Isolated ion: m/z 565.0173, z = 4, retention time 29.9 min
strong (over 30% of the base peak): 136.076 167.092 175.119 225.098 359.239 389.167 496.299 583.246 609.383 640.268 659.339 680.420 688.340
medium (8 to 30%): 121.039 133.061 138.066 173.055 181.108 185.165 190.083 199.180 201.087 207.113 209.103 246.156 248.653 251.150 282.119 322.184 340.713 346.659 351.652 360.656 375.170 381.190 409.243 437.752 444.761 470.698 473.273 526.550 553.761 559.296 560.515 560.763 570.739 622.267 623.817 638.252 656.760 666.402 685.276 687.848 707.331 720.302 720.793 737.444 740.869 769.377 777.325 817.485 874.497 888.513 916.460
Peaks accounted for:
175.12,y1
246.16,y2
359.24,y3
496.30,y4
248.65,y4^2
609.38,y5
680.42,y6
340.71,y6^2
817.49,y7
409.24,y7^2
888.51,y8
444.76,y8^2
559.30,y10^2
623.82,y11^2
659.34,y12^2
740.87,y13^2
707.33,y19^3
225.10,b2
282.12,b3
381.19,b4
640.27,b6
777.33,b7
389.17,b7^2
470.70,b8^2
570.74,b10^2
685.28,b12^2
720.79,b13^2
526.55,b14^3
560.52,precursor-H2O^4
560.76,precursor-NH3^4
181.11,int. AH-CO
201.09,int. AE
209.10,int. AH
251.15,int. LH
136.08,immonium Y
Putative IDs:
1) HSGVSD[+57.0215]HYAENDAHALHLAR, probability 0.40
2) HSGVSDH[+57.0215]YAENDAHALHLAR, probability 0.30
Same sequence; the site is what is uncertain.
Measured neutral mass: 2256.040 Da

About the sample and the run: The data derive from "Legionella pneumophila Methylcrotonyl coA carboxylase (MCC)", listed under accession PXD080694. Species in the dataset: Legionella pneumophila subsp. pneumophila and Legionella pneumophila subsp. pneumophila str. Philadelphia 1. Sample details: strain: Philadelphia 1 (ATCC 33152); extract: StrepXT affinity purification, SDS-PAGE gel band. The proteins were cleaved with trypsin. Source instrument: Orbitrap Exploris 240.